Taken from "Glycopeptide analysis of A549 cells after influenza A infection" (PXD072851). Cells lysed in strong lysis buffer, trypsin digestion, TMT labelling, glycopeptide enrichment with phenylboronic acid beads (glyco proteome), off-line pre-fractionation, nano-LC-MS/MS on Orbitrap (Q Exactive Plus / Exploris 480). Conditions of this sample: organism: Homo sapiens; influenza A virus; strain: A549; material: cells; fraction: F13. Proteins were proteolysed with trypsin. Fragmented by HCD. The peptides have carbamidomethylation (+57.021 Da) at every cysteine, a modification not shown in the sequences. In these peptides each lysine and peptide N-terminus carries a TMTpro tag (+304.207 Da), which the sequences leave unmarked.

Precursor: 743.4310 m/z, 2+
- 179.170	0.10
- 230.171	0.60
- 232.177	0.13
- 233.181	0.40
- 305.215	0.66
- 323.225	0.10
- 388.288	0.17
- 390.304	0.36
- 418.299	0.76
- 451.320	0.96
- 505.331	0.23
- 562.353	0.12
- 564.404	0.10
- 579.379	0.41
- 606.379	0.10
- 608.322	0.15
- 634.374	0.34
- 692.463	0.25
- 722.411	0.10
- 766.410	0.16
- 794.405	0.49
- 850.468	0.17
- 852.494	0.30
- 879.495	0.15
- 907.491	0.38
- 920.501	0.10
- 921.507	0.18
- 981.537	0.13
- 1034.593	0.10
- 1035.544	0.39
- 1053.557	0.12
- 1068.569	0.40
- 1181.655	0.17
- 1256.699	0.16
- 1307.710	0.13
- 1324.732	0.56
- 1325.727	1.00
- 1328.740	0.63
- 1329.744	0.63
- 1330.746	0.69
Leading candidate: LSECLQK (prob. 0.99)
PTMs: only the fixed ones | Chemical formula: C52[13C]14H114N12[15N]4O19S | Calculated mass: 1484.8518 Da | Bonds covered: 6 of 6 | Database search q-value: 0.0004 | Protein: Exocyst complex component 5 (EXOC5, O00471) | Residues the ladder does not order: none
Labelled peaks: 451.320 is y1; 418.299 is b1; 305.215 is whole tag; 794.405 is b4; 579.379 is y2; 1068.569 is y6; 1035.544 is b6; 907.491 is b5; 390.304 is a1; 634.374 is b3; 852.494 is y4; 692.463 is y3; 505.331 is b2; 766.410 is a4; 879.495 is a5; 981.537 is y5; 562.353 is y2-NH3; 606.379 is a3